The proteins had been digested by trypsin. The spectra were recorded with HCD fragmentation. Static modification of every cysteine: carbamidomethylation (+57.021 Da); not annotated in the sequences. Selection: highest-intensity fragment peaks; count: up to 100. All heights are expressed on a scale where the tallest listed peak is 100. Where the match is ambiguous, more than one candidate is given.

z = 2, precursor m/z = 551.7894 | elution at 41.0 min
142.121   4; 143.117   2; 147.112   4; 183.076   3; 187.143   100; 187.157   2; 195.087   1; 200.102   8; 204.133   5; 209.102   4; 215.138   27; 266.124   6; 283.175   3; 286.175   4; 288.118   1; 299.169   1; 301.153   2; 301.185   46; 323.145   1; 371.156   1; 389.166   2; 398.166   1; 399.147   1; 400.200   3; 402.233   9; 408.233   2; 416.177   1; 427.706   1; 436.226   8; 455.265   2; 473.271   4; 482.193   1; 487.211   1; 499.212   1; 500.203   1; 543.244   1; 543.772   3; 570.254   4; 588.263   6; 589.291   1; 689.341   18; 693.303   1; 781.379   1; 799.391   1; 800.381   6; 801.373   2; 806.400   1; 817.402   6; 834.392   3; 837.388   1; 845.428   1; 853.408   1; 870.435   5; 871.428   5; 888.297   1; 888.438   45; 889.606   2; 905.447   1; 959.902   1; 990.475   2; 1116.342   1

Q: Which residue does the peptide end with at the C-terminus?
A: K (lysine).

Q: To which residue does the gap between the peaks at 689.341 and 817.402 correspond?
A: For a gap of 128.061, the match is glutamine (Q), with residue mass 128.059.

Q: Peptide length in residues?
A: Residue count: 11.

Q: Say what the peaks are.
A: {"147.112": "y1", "204.133": "y2", "301.185": "y3", "402.233": "y4", "473.271": "y5", "689.341": "y7", "817.402": "y8", "888.438": "y9", "215.138": "b2", "286.175": "b3", "283.175": "y3-H2O", "799.391": "y8-H2O", "800.381": "y8-NH3", "400.200": "y8-H2O^2", "870.435": "y9-H2O", "187.143": "a2", "200.102": "int. AQ", "288.118": "int. TDA", "389.166": "int. TDAT", "416.177": "int. AQTD"}

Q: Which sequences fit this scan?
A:
  TIAQTDATPGK (prob. 0.99)